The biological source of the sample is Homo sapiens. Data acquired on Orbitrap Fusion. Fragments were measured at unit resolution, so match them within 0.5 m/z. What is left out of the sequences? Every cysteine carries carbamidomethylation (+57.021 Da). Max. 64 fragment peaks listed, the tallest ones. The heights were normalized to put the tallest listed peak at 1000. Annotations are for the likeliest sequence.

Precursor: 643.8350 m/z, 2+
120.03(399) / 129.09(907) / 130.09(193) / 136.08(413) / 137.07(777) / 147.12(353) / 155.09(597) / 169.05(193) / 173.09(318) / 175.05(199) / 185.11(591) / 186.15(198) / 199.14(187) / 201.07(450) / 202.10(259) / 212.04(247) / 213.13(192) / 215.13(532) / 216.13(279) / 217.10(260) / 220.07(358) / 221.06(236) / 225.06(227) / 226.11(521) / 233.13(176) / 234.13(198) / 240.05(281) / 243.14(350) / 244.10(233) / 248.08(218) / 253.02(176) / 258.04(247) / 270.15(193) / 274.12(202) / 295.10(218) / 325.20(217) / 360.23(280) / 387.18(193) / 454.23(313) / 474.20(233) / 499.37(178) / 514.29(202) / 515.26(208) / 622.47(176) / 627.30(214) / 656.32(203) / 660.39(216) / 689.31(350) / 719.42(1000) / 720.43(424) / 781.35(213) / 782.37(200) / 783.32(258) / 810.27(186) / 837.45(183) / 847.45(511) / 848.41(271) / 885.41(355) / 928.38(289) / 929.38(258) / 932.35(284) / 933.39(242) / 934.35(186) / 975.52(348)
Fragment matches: none
Suggested sequence: none found